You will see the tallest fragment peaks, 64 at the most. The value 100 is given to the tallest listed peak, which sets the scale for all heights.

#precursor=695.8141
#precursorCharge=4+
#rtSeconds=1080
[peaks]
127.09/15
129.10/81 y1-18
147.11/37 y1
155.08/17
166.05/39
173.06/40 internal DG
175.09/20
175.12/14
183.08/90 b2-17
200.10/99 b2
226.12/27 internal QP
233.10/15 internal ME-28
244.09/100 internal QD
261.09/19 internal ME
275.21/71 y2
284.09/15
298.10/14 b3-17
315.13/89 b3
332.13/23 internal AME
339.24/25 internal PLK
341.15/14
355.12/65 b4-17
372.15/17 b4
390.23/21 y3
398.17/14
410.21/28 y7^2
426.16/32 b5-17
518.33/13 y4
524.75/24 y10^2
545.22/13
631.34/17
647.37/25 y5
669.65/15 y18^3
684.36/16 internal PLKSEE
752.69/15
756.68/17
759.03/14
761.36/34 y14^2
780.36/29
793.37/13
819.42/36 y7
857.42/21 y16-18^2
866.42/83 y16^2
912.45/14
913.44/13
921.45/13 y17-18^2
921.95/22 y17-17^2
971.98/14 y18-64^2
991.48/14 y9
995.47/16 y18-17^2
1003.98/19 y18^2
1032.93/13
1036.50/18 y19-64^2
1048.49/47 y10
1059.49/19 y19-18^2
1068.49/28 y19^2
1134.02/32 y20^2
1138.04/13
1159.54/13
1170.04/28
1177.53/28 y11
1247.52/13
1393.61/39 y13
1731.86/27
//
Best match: AQDGAAMEM(ox)QPLKSEEGGDGDEKDKK [0.95]
Modified residues: oxidation on M9
Mass error: -0.1 ppm
From protein: Plasma membrane calcium-transporting ATPase 1 (ATP2B1, P20020)
Location: 325-350
Observed mass: 2779.227 Da
Residues whose order the peaks leave open: A1-Q2, M9-Q10, P11-L12, S14-E15, G18-D19, G20-D21

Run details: Taxon: Homo sapiens. The sample: clinical group: histologically normal; time: fetal; material: ovary; extract: basic reversed-phase peptide fractionation; method: basic reversed-phase fractionation, LTQ Orbitrap Elite; fraction: 23. The proteins underwent trypsin digestion. Fragmentation = HCD.